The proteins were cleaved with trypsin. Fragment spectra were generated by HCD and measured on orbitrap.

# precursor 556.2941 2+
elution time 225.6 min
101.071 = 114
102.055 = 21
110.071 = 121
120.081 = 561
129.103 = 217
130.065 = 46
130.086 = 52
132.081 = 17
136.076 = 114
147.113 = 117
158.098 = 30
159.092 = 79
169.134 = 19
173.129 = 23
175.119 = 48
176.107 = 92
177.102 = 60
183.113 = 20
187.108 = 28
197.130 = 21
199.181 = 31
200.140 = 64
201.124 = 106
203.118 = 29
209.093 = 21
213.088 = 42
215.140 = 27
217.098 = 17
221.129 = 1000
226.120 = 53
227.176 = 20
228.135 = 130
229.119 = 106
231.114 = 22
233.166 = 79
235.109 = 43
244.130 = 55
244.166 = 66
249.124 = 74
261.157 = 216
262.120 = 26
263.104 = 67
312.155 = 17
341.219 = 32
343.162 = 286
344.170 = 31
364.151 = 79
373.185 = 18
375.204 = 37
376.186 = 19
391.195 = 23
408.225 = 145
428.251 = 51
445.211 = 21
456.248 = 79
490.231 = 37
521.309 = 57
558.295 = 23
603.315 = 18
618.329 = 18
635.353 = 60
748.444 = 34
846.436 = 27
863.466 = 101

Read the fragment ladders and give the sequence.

The precursor m/z of 556.2941 at charge 2+ translates to a neutral mass of 1110.574 Da.

y ladder (C-terminus first), start = water + proton (19.018):
y1 147.113: +128.095 = K
y2 261.157: +114.044 = N
y3 408.225: +147.068 = F
y4 521.309: +113.084 = L/I
y5 635.353: +114.044 = N
y6 748.444: +113.091 = L/I
y7 863.466: +115.022 = D
Taking the last y ion from MH+ leaves 248.11 = maybe F + T; order not shown

Starting from a proton (1.007), the b series reads from the N-terminus:
b2 249.124: +248.117 = maybe F + T; order not shown
b3 364.151: +115.027 = D

So far the sequence reads [gap 248.117]DLNLFNK, with masses in place of the unread parts. L stands for leucine or isoleucine, which have the same mass.

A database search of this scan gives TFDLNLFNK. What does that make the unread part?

248.117: TF, 248.116 by calculation
Whole peptide: calculated 1110.571 Da, measured 1110.574.

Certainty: secure
Marked peaks:
- imm(F), 120.081
- y1-H2O, 129.103
- y1-NH3, 130.086
- y1, 147.113
- int(LN-CO), 200.140
- int(DL-CO), 201.124
- a2, 221.129
- int(LN), 228.135
- int(DL), 229.119
- b2-H2O, 231.114
- int(FD-CO), 235.109
- y2-NH3, 244.130
- b2, 249.124
- y2, 261.157
- int(FN), 262.120
- int(FD), 263.104
- int(LNL), 341.219
- int(DLN), 343.162
- b3, 364.151
- int(NLF), 375.204
- int(FDL), 376.186
- y3-NH3, 391.195
- y3, 408.225
- int(DLNL), 456.248
- int(FDLN), 490.231
- y4, 521.309
- y5-NH3, 618.329
- y5, 635.353
- y6, 748.444
- y7-NH3, 846.436
- y7, 863.466